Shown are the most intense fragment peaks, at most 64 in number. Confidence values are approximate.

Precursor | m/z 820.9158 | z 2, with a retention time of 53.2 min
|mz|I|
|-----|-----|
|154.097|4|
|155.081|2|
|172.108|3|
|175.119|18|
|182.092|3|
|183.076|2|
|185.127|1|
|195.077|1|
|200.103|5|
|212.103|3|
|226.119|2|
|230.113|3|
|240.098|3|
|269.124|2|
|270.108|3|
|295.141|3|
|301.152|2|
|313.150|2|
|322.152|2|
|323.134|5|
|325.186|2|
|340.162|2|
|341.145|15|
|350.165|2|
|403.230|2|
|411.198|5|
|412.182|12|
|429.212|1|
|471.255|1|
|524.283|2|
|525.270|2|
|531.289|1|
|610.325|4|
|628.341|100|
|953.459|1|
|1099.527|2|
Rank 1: QASAAIEQVDPGALDR (0.90)
Modifications: none; Formula: C68H113N21O26; Monoisotopic mass: 1639.8166 Da; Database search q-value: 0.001; Source protein: Septation ring formation regulator EzrA (ezrA, A0A0B6ASJ0); Observed mass: 1639.817 Da; Order not fixed by the main ion series: Q1-A2, S3-A5, I6-D10, G12-A13, L14-D15
Labelled peaks: y6 at 628.34, y1 at 175.12, b4-NH3 at 341.15, b5-NH3 at 412.18, b5-H2O at 411.20, b2 at 200.10, y6-H2O at 610.33, internal-ASA at 230.11, b3-NH3 at 270.11, internal-ASA-H2O at 212.10, b2-H2O at 182.09, a2 at 172.11, b6-H2O at 524.28, b3-H2O at 269.12, b2-NH3 at 183.08, b4-H2O at 340.16, internal-PG at 155.08, internal-ASAA at 301.15, internal-PGA at 226.12, y3 at 403.23, b6-NH3 at 525.27, internal-AI at 185.13, b5 at 429.21, y5 at 531.29

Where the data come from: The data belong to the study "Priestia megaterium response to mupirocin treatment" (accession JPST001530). Species of origin: Priestia megaterium NBRC 15308 = ATCC 14581. Proteins were cut into peptides with trypsin. The measurements were made on Q Exactive.